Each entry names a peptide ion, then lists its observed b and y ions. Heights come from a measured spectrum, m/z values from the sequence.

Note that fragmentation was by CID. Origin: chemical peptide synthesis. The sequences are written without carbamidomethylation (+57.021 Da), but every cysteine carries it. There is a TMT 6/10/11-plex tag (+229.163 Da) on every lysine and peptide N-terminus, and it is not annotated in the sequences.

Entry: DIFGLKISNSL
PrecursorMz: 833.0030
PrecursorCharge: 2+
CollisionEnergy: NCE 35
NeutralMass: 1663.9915
mz_values: [345.197, 445.779, 458.281, 566.860, 604.366, 605.350, 623.402, 660.908, 662.371, 666.918, 723.940, 767.456, 775.455, 890.551, 1003.635, 1060.656, 1132.713, 1207.725, 1245.797, 1320.809]
intensity_values: [78, 2, 12, 28, 9, 11, 19, 2, 7, 24, 21, 44, 14, 12, 3, 12, 4, 18, 2, 100]
assignment: ["b(1)", "y(6)(2+)", "b(2)", "b(6)(2+)", "y(9)(2+)", "b(3)", "b(7)(2+)", "y(10)(2+)", "b(4)", "b(8)(2+)", "b(9)(2+)", "b(10)(2+)", "b(5)", "y(6)", "y(7)", "y(8)", "b(6)", "y(9)", "b(7)", "y(10)"]

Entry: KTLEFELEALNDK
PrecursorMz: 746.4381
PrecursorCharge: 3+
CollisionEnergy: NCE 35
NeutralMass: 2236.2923
mz_values: [344.742, 359.718, 376.276, 401.284, 465.805, 491.303, 539.339, 580.822, 587.428, 603.860, 605.346, 654.356, 660.402, 688.476, 718.430, 724.924, 760.442, 775.419, 789.467, 801.560, 816.984, 874.006, 918.509, 930.602, 931.519, 1031.593, 1077.671, 1160.636, 1206.714, 1307.704, 1319.797, 1448.840]
intensity_values: [2, 1, 27, 3, 11, 10, 10, 1, 3, 44, 61, 2, 26, 3, 26, 36, 100, 4, 20, 2, 35, 16, 13, 4, 28, 9, 2, 2, 3, 2, 2, 1]
assignment: ["b(2)(2+)", "y(4)(2+)", "y(1)", "b(3)(2+)", "b(4)(2+)", "y(2)", "b(5)(2+)", "y(8)(2+)", "b(1)", "b(6)(2+)", "y(3)", "y(9)(2+)", "b(7)(2+)", "b(2)", "y(4)", "b(8)(2+)", "b(9)(2+)", "y(11)(2+)", "y(5)", "b(3)", "b(10)(2+)", "b(11)(2+)", "y(6)", "b(4)", "b(12)(2+)", "y(7)", "b(5)", "y(8)", "b(6)", "y(9)", "b(7)", "b(8)"]

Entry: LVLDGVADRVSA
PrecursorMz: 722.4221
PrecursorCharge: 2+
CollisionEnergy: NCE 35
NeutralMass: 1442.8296
mz_values: [343.254, 432.257, 442.323, 547.283, 555.407, 584.848, 618.321, 634.382, 670.434, 677.898, 727.455, 774.410, 826.524, 889.437, 897.561, 1002.521, 1012.588, 1101.590]
intensity_values: [19, 23, 17, 2, 10, 14, 4, 6, 89, 16, 6, 100, 13, 10, 6, 15, 22, 18]
assignment: ["b(1)", "y(4)", "b(2)", "y(5)", "b(3)", "b(9)(2+)", "y(6)", "b(10)(2+)", "b(4)", "b(11)(2+)", "b(5)", "y(8)", "b(6)", "y(9)", "b(7)", "y(10)", "b(8)", "y(11)"]

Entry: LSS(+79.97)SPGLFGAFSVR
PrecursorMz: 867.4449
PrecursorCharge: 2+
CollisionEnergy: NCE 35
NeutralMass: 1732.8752
mz_values: [274.187, 343.254, 361.219, 392.211, 430.286, 477.264, 508.288, 525.790, 569.306, 579.325, 597.285, 636.346, 684.317, 696.321, 781.369, 783.415, 838.391, 896.499, 951.475, 953.520, 1050.573, 1098.543, 1137.605, 1155.565, 1226.602, 1304.604, 1373.670, 1391.635, 1460.702, 1559.771]
intensity_values: [2, 22, 6, 1, 18, 2, 9, 5, 4, 9, 7, 23, 7, 6, 21, 32, 41, 8, 15, 25, 89, 13, 100, 3, 7, 5, 7, 11, 4, 3]
assignment: ["y(2)", "b(1)", "y(3)", "y(7)(2+)", "b(2)", "y(9)(2+)", "y(4)", "y(10)(2+)", "y(11)(2+)", "y(5)", "b(3)", "y(6)", "b(4)", "y(13)(2+)", "b(5)", "y(7)", "b(6)", "y(8)", "b(7)", "y(9)", "y(10)", "b(8)", "y(11)", "b(9)", "b(10)", "y(12)", "b(11)", "y(13)", "b(12)", "b(13)"]

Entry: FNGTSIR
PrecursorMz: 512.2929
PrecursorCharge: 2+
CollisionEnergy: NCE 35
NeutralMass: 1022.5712
mz_values: [175.119, 238.645, 288.203, 375.235, 377.239, 476.283, 491.282, 533.304, 548.303, 647.347, 649.351, 736.383, 849.467]
intensity_values: [59, 1, 7, 6, 24, 6, 42, 15, 15, 40, 40, 100, 69]
assignment: ["y(1)", "y(4)(2+)", "y(2)", "y(3)", "b(1)", "y(4)", "b(2)", "y(5)", "b(3)", "y(6)", "b(4)", "b(5)", "b(6)"]

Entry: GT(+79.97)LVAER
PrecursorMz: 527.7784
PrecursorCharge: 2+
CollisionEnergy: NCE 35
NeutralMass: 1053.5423
mz_values: [175.119, 287.192, 304.162, 375.199, 468.206, 474.267, 581.290, 587.351, 680.358, 751.395, 880.438]
intensity_values: [25, 6, 10, 53, 34, 29, 5, 100, 45, 14, 26]
assignment: ["y(1)", "b(1)", "y(2)", "y(3)", "b(2)", "y(4)", "b(3)", "y(5)", "b(4)", "b(5)", "b(6)"]

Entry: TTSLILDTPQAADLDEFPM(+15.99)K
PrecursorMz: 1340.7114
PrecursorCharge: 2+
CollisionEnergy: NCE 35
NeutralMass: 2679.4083
mz_values: [376.276, 432.266, 519.298, 620.364, 632.382, 745.466, 767.432, 858.550, 896.475, 973.577, 1011.502, 1074.624, 1124.586, 1175.606, 1239.613, 1299.736, 1310.650, 1370.773, 1381.687, 1441.810, 1509.746, 1556.837, 1606.798, 1669.921, 1707.846, 1784.948, 1822.873, 1913.990, 1935.957]
intensity_values: [1, 2, 10, 16, 24, 37, 6, 22, 11, 100, 4, 32, 14, 7, 6, 13, 6, 6, 4, 7, 2, 17, 29, 4, 30, 15, 9, 7, 8]
assignment: ["y(1)", "b(2)", "b(3)", "y(3)", "b(4)", "b(5)", "y(4)", "b(6)", "y(5)", "b(7)", "y(6)", "b(8)", "y(7)", "y(19)(2+)", "y(8)", "b(10)", "y(9)", "b(11)", "y(10)", "b(12)", "y(11)", "b(13)", "y(12)", "b(14)", "y(13)", "b(15)", "y(14)", "b(16)", "y(15)"]

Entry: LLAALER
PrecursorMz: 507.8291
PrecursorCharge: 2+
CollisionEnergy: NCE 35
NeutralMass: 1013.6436
mz_values: [175.119, 244.645, 304.162, 343.254, 417.246, 456.338, 488.283, 527.375, 559.320, 598.413, 672.404, 711.497, 840.539]
intensity_values: [60, 2, 4, 48, 6, 32, 14, 43, 32, 100, 65, 78, 97]
assignment: ["y(1)", "y(4)(2+)", "y(2)", "b(1)", "y(3)", "b(2)", "y(4)", "b(3)", "y(5)", "b(4)", "y(6)", "b(5)", "b(6)"]

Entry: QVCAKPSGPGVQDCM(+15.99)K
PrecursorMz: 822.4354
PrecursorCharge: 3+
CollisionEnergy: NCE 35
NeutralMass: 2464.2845
mz_values: [358.229, 376.276, 457.297, 523.311, 571.841, 590.289, 615.357, 617.328, 618.799, 643.868, 662.315, 683.342, 688.365, 692.395, 710.842, 720.905, 770.440, 798.369, 834.469, 889.471, 891.982, 924.989, 926.427, 971.998, 1005.005, 1025.496, 1045.623, 1054.539, 1082.517, 1179.570, 1229.708, 1236.591, 1286.729, 1323.623, 1420.676, 1782.957]
intensity_values: [16, 5, 12, 76, 1, 6, 20, 10, 7, 30, 3, 35, 10, 1, 11, 8, 54, 12, 16, 11, 100, 5, 11, 6, 20, 3, 29, 27, 2, 9, 3, 4, 7, 2, 19, 1]
assignment: ["b(1)", "y(1)", "b(2)", "y(2)", "b(6)(2+)", "y(8)(2+)", "b(7)(2+)", "b(3)", "y(9)(2+)", "b(8)(2+)", "y(10)(2+)", "y(3)", "b(4)", "b(9)(2+)", "y(11)(2+)", "b(10)(2+)", "b(11)(2+)", "y(4)", "b(12)(2+)", "y(12)(2+)", "b(13)(2+)", "y(13)(2+)", "y(5)", "b(14)(2+)", "y(14)(2+)", "y(6)", "b(5)", "y(15)(2+)", "y(7)", "y(8)", "b(7)", "y(9)", "b(8)", "y(10)", "y(11)", "b(13)"]

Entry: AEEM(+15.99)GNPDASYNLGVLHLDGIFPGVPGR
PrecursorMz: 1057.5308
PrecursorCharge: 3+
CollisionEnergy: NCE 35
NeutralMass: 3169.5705
mz_values: [329.193, 428.262, 430.250, 485.283, 507.772, 559.292, 564.314, 582.336, 632.844, 689.385, 706.328, 729.404, 763.349, 767.430, 823.972, 842.488, 877.392, 880.994, 899.510, 962.526, 974.445, 1014.537, 1022.486, 1041.560, 1079.028, 1089.472, 1099.074, 1127.621, 1136.541, 1147.600, 1160.509, 1165.052, 1204.621, 1221.594, 1233.132, 1247.541, 1264.680, 1295.128, 1306.650, 1343.655, 1371.171, 1372.165, 1377.764, 1410.604, 1421.700, 1435.693, 1470.226, 1476.832, 1498.737, 1524.647, 1533.854, 1637.731, 1646.938, 1793.821, 1906.905]
intensity_values: [22, 3, 3, 6, 3, 12, 3, 72, 16, 9, 9, 47, 9, 12, 3, 6, 50, 6, 66, 3, 6, 72, 28, 25, 22, 31, 6, 53, 75, 16, 12, 16, 6, 78, 9, 16, 47, 75, 6, 6, 6, 16, 34, 16, 100, 6, 6, 9, 9, 6, 19, 12, 6, 16, 9]
assignment: ["y(3)", "y(4)", "b(2)", "y(5)", "y(10)(2+)", "b(3)", "y(11)(2+)", "y(6)", "y(12)(2+)", "y(13)(2+)", "b(4)", "y(7)", "b(5)", "y(15)(2+)", "y(16)(2+)", "y(8)", "b(6)", "y(17)(2+)", "y(9)", "y(18)(2+)", "b(7)", "y(10)", "b(17)(2+)", "y(20)(2+)", "b(18)(2+)", "b(8)", "y(21)(2+)", "y(11)", "b(19)(2+)", "y(22)(2+)", "b(9)", "b(20)(2+)", "y(23)(2+)", "b(21)(2+)", "y(24)(2+)", "b(10)", "y(12)", "b(22)(2+)", "y(25)(2+)", "b(23)(2+)", "y(26)(2+)", "b(24)(2+)", "y(13)", "b(11)", "b(25)(2+)", "y(27)(2+)", "b(26)(2+)", "y(14)", "b(27)(2+)", "b(12)", "y(15)", "b(13)", "y(16)", "b(15)", "b(16)"]

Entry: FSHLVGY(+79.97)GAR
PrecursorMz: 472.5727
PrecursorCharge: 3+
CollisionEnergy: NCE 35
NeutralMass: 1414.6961
mz_values: [175.119, 301.168, 302.118, 303.178, 351.652, 357.710, 377.239, 407.245, 408.194, 435.755, 464.271, 546.207, 557.270, 585.781, 601.330, 603.229, 621.299, 702.297, 714.414, 813.482, 815.381]
intensity_values: [3, 63, 3, 2, 5, 97, 2, 39, 14, 8, 7, 8, 4, 6, 69, 100, 5, 68, 6, 1, 6]
assignment: ["y(1)", "b(3)(2+)", "y(5)(2+)", "y(3)", "y(6)(2+)", "b(4)(2+)", "b(1)", "b(5)(2+)", "y(7)(2+)", "b(6)(2+)", "b(2)", "y(4)", "b(7)(2+)", "b(8)(2+)", "b(3)", "y(5)", "b(9)(2+)", "y(6)", "b(4)", "b(5)", "y(7)"]

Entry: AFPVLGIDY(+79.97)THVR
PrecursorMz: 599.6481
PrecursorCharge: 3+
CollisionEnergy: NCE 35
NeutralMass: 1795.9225
mz_values: [175.119, 256.651, 274.187, 301.207, 378.165, 411.246, 435.679, 448.276, 492.221, 512.294, 520.732, 545.328, 577.274, 644.397, 675.334, 748.869, 755.324, 757.481, 762.378, 811.913, 814.502, 870.351, 927.586, 983.435, 1040.456, 1042.613, 1153.540]
intensity_values: [3, 1, 6, 3, 10, 9, 26, 30, 20, 22, 64, 2, 71, 100, 2, 7, 23, 48, 18, 20, 69, 92, 11, 11, 39, 10, 6]
assignment: ["y(1)", "y(4)(2+)", "y(2)", "b(1)", "y(5)(2+)", "y(3)", "y(6)(2+)", "b(2)", "y(7)(2+)", "y(4)", "y(8)(2+)", "b(3)", "y(9)(2+)", "b(4)", "y(11)(2+)", "y(12)(2+)", "y(5)", "b(5)", "b(11)(2+)", "b(12)(2+)", "b(6)", "y(6)", "b(7)", "y(7)", "y(8)", "b(8)", "y(9)"]

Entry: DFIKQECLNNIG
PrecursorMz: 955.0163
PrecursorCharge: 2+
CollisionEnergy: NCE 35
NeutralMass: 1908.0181
mz_values: [345.197, 492.266, 530.293, 605.350, 610.358, 652.845, 690.324, 709.387, 746.915, 782.921, 803.937, 819.367, 860.958, 917.500, 962.608, 1090.666, 1219.709, 1304.683, 1379.739, 1417.767, 1492.823, 1564.835, 1606.866]
intensity_values: [50, 5, 4, 6, 10, 2, 12, 4, 13, 6, 36, 3, 100, 94, 5, 5, 8, 6, 2, 2, 4, 42, 1]
assignment: ["b(1)", "b(2)", "y(5)", "b(3)", "b(6)(2+)", "y(9)(2+)", "y(6)", "y(10)(2+)", "b(8)(2+)", "y(11)(2+)", "b(9)(2+)", "y(7)", "b(10)(2+)", "b(11)(2+)", "b(4)", "b(5)", "b(6)", "y(9)", "b(7)", "y(10)", "b(8)", "y(11)", "b(9)"]